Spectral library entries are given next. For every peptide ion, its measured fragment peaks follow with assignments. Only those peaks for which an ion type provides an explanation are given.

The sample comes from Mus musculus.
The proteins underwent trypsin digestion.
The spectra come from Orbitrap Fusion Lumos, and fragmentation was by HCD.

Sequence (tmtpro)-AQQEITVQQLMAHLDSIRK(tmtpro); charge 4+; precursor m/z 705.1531
1243.7510(8) = y8
1172.7118(9) = y7
1074.6119(8) = b7
1056.6031(8) = b7-H2O
1035.6484(8) = y6
975.5446(23) = b6
972.5565(11) = y14^2+
957.5335(27) = b6-H2O
922.5359(21) = y13^2+ 13C
922.0342(12) = y13^2+
874.4968(29) = b5
872.9996(42) = y12^2+ 13C
872.4971(21) = y12^2+
864.4867(37) = y12-NH3^2+ 13C
863.9880(29) = y12-NH3^2+
808.9702(39) = y11^2+ 13C
808.4681(22) = y11^2+
807.5382(14) = y4
800.4578(20) = y11-NH3^2+ 13C
799.9609(13) = y11-NH3^2+
761.4125(100) = b4
744.9405(45) = y10^2+ 13C
744.4430(34) = y10^2+
733.4185(10) = a4
688.3981(49) = y9^2+ 13C
687.8973(36) = y9^2+
632.3703(44) = b3
622.8785(24) = y8^2+ 13C
622.3761(24) = y8^2+
586.8584(21) = y7^2+
504.3111(55) = b2
451.3207(19) = y1
404.2723(17) = y4^2+
376.2517(38) = b1
305.2148(13) = intact tag
258.1087(10) = int QE
257.1247(12) = int QQ
240.0981(13) = int QE-H2O
228.1344(7) = int VQ
215.1392(10) = int IT
197.1286(14) = int IT-H2O
110.0714(9) = H immonium
102.0550(10) = E immonium
101.0710(13) = Q immonium
ID confidence: firm, 99%

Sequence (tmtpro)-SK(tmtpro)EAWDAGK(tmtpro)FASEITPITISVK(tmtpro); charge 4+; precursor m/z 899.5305
1325.7371(11) = b6
1267.7144(7) = b15^2+
1259.2036(7) = b15-NH3^2+
1217.6855(17) = b14^2+ 13C
1217.1826(7) = b14^2+
1162.7405(6) = y8
1161.1443(27) = b13^2+ 13C
1160.6444(12) = b13^2+
1061.6914(34) = y7
953.5971(5) = b3
851.5541(40) = y5
845.8093(59) = b15^3+ 13C
845.4753(24) = b15^3+
812.1273(43) = b14^3+ 13C
811.7942(19) = b14^3+
774.4323(66) = b13^3+ 13C
774.0980(35) = b13^3+
750.5062(35) = y4
731.4189(12) = b12^3+ 13C
731.0837(8) = b12^3+
702.4069(15) = b11^3+ 13C
702.0728(10) = b11^3+
663.8735(23) = b6^2+ 13C
663.3723(23) = b6^2+
637.4216(100) = y3
550.3893(38) = y2
512.8188(10) = b4^2+
477.3005(7) = b3^2+
451.3205(86) = y1
312.1922(17) = int ITP
305.2148(10) = intact tag
294.1814(13) = int ITP-H2O
215.1394(6) = int IT
211.1441(12) = int PI
187.1443(12) = int IT-CO
183.1494(20) = int PI-CO
ID confidence: firm, 99%